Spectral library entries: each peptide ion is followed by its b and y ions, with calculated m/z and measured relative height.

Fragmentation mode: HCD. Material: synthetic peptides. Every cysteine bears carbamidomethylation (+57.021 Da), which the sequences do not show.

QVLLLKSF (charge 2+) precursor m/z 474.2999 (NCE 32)
166.09	749	y1
228.13	300	b2
253.12	509	y2
304.19	40	y5++
341.22	120	b3
381.21	999	y3
391.76	90	b7++
454.30	40	b4
494.30	699	y4
607.38	450	y5
720.47	400	y6
819.53	30	y7

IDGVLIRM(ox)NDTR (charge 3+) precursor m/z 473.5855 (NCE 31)
175.12	50	y1
229.12	120	b2
276.17	999	y2
286.14	60	b3
385.21	20	b4
461.23	40	y7++
517.77	120	y8++
567.31	20	y9++
595.82	350	y10++
653.33	500	y11++

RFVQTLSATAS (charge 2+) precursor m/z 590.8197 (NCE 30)
106.05	87	y1
177.09	391	y2
278.13	130	y3
373.22	319	b6++
416.74	521	b7++
502.78	232	b9++
531.30	290	b4
632.35	391	b5
745.44	984	b6
832.47	507	b7
903.50	999	b8
1004.55	536	b9

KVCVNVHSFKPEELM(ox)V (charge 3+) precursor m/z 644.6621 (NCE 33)
118.09	393	y1
228.17	182	b2
265.12	999	y2
301.16	61	b5++
378.21	151	y3
388.20	121	b3
419.22	454	b7++
462.74	333	b8++
487.27	121	b4
507.25	30	y4
536.27	151	b9++
600.32	272	b10++
616.80	61	y10++
648.85	30	b11++
700.38	635	b6
713.37	182	b12++
723.36	30	y12++
733.34	212	y6
777.89	212	b13++
834.43	333	b14++
837.44	182	b7
852.91	91	y14++
861.44	91	y7
902.44	61	y15++
907.95	30	b15++
924.47	61	b8
1008.51	61	y8
1071.54	151	b9
1095.54	91	y9
1199.64	91	b10
1232.60	30	y10

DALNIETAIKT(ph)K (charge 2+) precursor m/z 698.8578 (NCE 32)
147.11	130	y1
187.07	859	b2
300.16	799	b3
328.13	60	y2
414.20	999	b4
456.22	230	y3
527.28	350	b5
549.28	100	y9++
569.31	170	y4
605.83	140	y10++
640.34	200	y5
641.34	250	y11++
741.39	460	y6
757.37	40	b7
828.41	170	b8
870.43	599	y7
941.49	120	b9
983.52	490	y8
1097.56	529	y9
1210.64	70	y10

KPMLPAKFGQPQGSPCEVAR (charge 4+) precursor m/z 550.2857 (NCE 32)
175.12	200	y1
226.15	90	b2
246.16	110	y2
345.22	240	y3
357.20	60	b3
366.18	769	y6++
460.92	80	b13+++
470.28	490	b4
474.27	490	y4
485.78	30	b9++
549.81	490	b10++
567.33	30	b5
598.34	100	b11++
634.30	559	y5
638.37	130	b6
690.88	130	b13++
731.35	999	y6
734.39	230	b14++
766.46	40	b7
818.38	50	y7
875.40	340	y8
1098.61	50	b10

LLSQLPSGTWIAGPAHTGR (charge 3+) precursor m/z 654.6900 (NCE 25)
227.18	100	b2
314.21	20	b3
319.67	10	y6++
348.18	20	y7++
383.70	20	y8++
442.27	70	b4
470.25	20	y4
533.28	10	y10++
555.35	80	b5
612.32	20	y12++
638.34	30	y6
655.83	30	y13++
695.36	140	y7
704.36	999	y14++
760.90	210	y15++
766.40	110	y8
824.93	50	y16++
868.45	370	y17++
879.48	30	y9
924.99	30	y18++
1065.56	30	y10
1083.58	10	b10
1407.71	20	y14

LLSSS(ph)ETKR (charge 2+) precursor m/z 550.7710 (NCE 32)
175.12	320	y1
227.18	869	b2
303.21	70	y2
314.21	150	b3
350.65	30	y5++
394.17	60	y6++
404.26	140	y3
437.69	619	y7++
494.23	579	y8++
533.30	160	y4
700.30	100	y5
787.33	110	y6
874.37	999	y7
987.45	120	y8